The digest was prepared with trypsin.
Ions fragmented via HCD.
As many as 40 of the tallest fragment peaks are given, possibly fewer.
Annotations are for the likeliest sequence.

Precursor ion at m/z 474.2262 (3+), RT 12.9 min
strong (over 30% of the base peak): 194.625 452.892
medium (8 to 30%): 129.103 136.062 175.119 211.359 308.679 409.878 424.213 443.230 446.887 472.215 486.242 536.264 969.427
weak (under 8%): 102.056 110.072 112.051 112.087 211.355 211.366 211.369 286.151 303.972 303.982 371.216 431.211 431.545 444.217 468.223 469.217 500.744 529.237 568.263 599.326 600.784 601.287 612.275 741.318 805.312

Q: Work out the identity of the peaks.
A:
175.119	y1
194.625	y3^2
308.679	y5^2
568.263	y10^2
431.211	y11^3
286.151	b2
472.215	b4
529.237	b5
805.312	b7
371.216	y3-NH3
486.242	y4-NH3
599.326	y5-NH3
536.264	y10-CH4SO^2
612.275	b6-CH4SO
741.318	b7-CH4SO
969.427	b9-CH4SO
102.056	a1
444.217	a4
452.892	precursor-CH4SO^3
468.223	precursor-H2O^3
112.087	Imm-R-NH3

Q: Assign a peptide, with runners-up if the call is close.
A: {"ERAN(+0.98)GM(+15.99)ELDGRR": "95%"}